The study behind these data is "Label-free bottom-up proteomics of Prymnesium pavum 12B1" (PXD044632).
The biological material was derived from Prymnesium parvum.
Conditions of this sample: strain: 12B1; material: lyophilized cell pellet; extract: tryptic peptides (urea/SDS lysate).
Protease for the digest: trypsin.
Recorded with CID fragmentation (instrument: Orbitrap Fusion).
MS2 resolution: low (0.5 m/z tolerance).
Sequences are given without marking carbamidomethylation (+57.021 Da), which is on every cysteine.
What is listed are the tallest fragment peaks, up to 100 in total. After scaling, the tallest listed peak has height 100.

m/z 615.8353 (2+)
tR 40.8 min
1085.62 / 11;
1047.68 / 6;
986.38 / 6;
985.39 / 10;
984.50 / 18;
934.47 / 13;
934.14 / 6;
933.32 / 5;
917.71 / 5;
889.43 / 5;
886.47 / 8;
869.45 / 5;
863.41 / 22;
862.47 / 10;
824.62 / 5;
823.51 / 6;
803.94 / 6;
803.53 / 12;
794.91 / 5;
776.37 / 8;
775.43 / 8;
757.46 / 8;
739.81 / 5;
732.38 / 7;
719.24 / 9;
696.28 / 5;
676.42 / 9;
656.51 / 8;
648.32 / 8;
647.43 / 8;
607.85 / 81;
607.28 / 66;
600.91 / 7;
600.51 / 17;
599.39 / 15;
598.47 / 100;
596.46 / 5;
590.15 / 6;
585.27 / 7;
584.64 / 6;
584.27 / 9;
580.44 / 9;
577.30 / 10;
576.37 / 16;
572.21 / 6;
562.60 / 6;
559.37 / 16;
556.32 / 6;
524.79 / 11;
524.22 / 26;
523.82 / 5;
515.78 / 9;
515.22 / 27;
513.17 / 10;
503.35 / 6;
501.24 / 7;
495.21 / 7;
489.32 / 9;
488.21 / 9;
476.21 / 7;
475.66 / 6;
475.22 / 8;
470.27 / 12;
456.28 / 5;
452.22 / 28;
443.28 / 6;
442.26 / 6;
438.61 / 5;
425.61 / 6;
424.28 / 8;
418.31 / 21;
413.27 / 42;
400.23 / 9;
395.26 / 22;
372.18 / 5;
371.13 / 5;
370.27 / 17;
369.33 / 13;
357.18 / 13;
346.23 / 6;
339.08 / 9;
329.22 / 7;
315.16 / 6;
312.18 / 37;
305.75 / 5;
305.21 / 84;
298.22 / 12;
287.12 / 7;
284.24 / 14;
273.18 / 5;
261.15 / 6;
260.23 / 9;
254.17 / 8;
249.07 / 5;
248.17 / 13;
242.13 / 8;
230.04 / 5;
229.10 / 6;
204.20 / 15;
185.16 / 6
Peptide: LALASQATEQAK
Estimated probability: 0.90
Modified residues: none
Molecular formula: C52H91N15O19
Matched intensity: 16%
Source protein: Calponin-homology (CH) domain-containing protein (AB1Y20_022904, A0AB34JDG4)
Precursor neutral mass: 1229.656 Da
Identified fragments: precursor-H2O²⁺ = 607.28 | y5-NH3 or y11²⁺ = 559.37 | y5 = 576.37 | b4 = 369.33 | b3 = 298.22 | y8 = 862.47 | b6 = 584.27 | y7 = 775.43 | y4 = 475.22 | y6 = 647.43 | y7-H2O = 757.46 | y3-NH3 = 329.22 | b2 = 185.16 | y3 = 346.23 | b5 = 456.28